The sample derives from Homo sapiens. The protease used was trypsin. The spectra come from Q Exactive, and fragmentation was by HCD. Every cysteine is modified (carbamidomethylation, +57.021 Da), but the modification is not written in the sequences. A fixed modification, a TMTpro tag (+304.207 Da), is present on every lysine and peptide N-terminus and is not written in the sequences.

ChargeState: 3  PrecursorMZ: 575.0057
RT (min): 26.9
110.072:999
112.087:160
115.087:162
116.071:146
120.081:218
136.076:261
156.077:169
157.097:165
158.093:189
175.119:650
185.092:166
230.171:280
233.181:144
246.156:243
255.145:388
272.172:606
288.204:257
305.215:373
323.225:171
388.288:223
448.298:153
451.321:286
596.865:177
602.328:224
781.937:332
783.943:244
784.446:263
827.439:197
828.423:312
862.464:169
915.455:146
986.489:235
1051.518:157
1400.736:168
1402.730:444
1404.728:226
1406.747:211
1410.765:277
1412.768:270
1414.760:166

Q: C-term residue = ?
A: Arginine (R).

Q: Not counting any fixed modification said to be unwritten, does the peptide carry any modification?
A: No, there is none to report.

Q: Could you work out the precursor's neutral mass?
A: 1721.995 Da, calculated as (m/z − 1.00728) × 3.

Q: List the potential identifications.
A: KASPEAASTPR [0.99]

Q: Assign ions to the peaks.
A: 175.12 -> y1, 272.17 -> y2, 255.15 -> y2-NH3, 305.22 -> whole tag, 828.42 -> y8, 986.49 -> y10, 602.33 -> y6, 158.09 -> y1-NH3, 596.87 -> b6++, 112.09 -> immonium R-NH3, 448.30 -> b3++, 915.46 -> y9

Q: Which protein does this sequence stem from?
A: Protein PML (PML, P29590), residues 401 to 411.

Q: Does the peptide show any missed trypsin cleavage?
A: The sequence shows 1: after K1.

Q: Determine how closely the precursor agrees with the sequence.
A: The expected m/z is 575.0047, making the error +1.8 ppm.